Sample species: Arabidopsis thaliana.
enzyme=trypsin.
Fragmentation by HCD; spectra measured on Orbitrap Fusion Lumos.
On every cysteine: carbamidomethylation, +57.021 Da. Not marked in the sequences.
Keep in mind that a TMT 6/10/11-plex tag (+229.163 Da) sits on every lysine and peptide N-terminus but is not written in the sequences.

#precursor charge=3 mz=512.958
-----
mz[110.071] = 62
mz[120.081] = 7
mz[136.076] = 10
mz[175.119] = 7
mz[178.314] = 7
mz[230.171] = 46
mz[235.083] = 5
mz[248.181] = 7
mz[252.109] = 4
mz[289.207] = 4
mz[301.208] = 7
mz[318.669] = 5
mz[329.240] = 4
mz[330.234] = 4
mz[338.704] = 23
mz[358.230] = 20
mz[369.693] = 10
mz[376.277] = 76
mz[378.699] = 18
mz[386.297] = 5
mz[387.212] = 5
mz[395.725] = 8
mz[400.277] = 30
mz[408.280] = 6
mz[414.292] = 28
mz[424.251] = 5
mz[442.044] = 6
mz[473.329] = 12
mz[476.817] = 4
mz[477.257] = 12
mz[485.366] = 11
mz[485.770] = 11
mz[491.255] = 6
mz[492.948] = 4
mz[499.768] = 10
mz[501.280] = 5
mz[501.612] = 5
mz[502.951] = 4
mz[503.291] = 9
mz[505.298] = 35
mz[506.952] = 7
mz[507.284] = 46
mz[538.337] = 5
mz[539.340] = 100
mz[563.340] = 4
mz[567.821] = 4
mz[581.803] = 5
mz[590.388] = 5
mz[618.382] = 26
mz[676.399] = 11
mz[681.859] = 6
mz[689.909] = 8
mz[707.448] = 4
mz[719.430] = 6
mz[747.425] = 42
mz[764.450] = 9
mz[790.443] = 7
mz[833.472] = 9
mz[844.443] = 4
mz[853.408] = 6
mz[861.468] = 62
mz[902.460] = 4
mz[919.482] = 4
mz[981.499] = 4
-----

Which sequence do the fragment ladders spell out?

Given a precursor m/z of 512.958 and a charge of 3+, the neutral mass equals 1535.852 Da.

y ions read from the C-terminal end; the starting point is water plus a proton (19.018):
y1 376.277: +357.259 = K(+229.16)
y2 539.340: +163.063 = Y
y3 676.399: +137.059 = H
y4 790.443: +114.044 = N
y5 919.482: +129.039 = E
What is left from the last y ion to MH+: 617.38 = a gap (residues unknown)

b ions, from the N-terminus, starting at a proton (1.007):
b1 358.230: +357.223 = Q with the terminal +229.16
b2 505.298: +147.068 = F
b3 618.382: +113.084 = L/I
b4 747.425: +129.043 = E
b5 861.468: +114.043 = N
Final b -> MH+ less water: 657.38 = a gap (residues unknown)

It matches QFIENHYK, which is 1535.850 Da by calculation. Caveat: nothing in these steps tells L from I.

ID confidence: very strong
Fragment matches:
| m/z | ion |
|---|---|
| 539.340 | y2 |
| 376.277 | y1 |
| 861.468 | b5 |
| 110.071 | imm(H) |
| 507.284 | parent-NH3^3+ |
| 230.171 | whole tag |
| 747.425 | b4 |
| 505.298 | b2 |
| 618.382 | b3 |
| 338.704 | y3^2+ |
| 358.230 | b1 |
| 676.399 | y3 |
| 136.076 | imm(Y) |
| 499.768 | b6^2+ |
| 833.472 | a5 |
| 395.725 | y4^2+ |
| 120.081 | imm(F) |
| 506.952 | parent-H2O^3+ |
| 790.443 | y4 |
| 491.255 | b6-NH3^2+ |
| 719.430 | a4 |
| 590.388 | a3 |
| 387.212 | y4-NH3^2+ |
| 902.460 | y5-NH3 |
| 252.109 | internal-NH |
| 981.499 | b6-NH3 |
| 919.482 | y5 |
| 330.234 | a1 |
| 844.443 | b5-NH3 |